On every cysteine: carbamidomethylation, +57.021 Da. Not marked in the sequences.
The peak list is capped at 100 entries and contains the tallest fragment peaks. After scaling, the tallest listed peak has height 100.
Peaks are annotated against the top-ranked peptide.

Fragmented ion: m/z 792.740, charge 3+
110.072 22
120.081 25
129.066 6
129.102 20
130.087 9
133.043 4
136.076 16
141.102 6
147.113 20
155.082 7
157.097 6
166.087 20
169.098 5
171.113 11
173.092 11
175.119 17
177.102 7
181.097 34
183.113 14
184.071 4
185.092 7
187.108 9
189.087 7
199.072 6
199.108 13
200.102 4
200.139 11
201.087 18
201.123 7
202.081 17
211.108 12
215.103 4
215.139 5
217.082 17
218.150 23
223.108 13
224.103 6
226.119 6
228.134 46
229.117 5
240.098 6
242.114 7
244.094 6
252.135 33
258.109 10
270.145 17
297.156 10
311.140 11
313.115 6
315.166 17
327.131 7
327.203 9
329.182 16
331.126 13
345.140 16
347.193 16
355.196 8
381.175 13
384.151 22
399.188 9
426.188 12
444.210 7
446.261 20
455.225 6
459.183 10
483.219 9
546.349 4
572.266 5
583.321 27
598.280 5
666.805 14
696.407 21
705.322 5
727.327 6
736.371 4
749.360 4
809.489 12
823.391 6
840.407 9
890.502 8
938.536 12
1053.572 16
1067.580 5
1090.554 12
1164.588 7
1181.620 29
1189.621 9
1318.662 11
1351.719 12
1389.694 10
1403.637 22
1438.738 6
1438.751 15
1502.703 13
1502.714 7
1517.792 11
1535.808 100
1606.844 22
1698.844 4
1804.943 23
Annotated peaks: 147.113: y1, 218.150: y2, 347.193: y3, 446.261: y4, 583.321: y5, 696.407: y6, 809.489: y7, 938.536: y8, 1067.580: y9, 1181.620: y10, 1351.719: y12, 1438.751: y13, 1535.808: y14, 1606.844: y15, 1804.943: y17, 228.134: b2, 315.166: b3, 444.210: b4, 572.266: b5, 129.102: y1-H2O, 130.087: y1-NH3, 201.123: y2-NH3, 329.182: y3-H2O, 1164.588: y10-NH3, 1517.792: y14-H2O, 211.108: b2-NH3, 297.156: b3-H2O, 823.391: b8-H2O, 200.139: a2, 141.102: AP-CO internal, 155.082: TA-H2O internal, 157.097: PS-CO internal, 169.098: AP internal, 171.113: GL internal, 173.092: TA internal, 181.097: PT-H2O internal, 184.071: NS-H2O internal, 185.092: PS internal, 189.087: SE-CO internal, 199.072: SE-H2O internal, 199.108: PT internal, 201.087: EA internal, 202.081: NS internal, 217.082: SE internal, 224.103: PSG-H2O internal, 226.119: QP internal, 229.117: VE internal, 240.098: EQ-H2O internal, 242.114: PSG internal, 244.094: NE internal, 252.135: PTA-H2O internal, 258.109: EQ internal, 270.145: PTA internal, 313.115: NSE-H2O internal, 327.131: SEQ-H2O internal, 331.126: NSE internal, 345.140: SEQ internal, 355.196: PSGL internal, 459.183: NSEQ internal, 598.280: PSGLNE internal, 110.072: immonium H
Matches:
1) INSEQPTAPSGLNEEILHVEAK (confidence 99%)
Modified residues: none
Monoisotopic mass: 2375.1969 Da
Cleavages seen: 18 of 21
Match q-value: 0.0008
Measured neutral mass: 2375.198 Da
Order taken from the database: I1-N2, P6-T7, G11-L12

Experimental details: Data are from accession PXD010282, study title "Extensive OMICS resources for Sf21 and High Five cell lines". Species in the dataset: Spodoptera frugiperda and Trichoplusia ni. The sample: strain: Sf21; material: cells; extract: tryptic peptides, high pH reversed-phase prefractionated; method: MaxQuant Andromeda peak list, HCD FTMS. The proteins underwent trypsin digestion. Where isotope peaks gave a fragment's charge, it was converted to its singly charged m/z.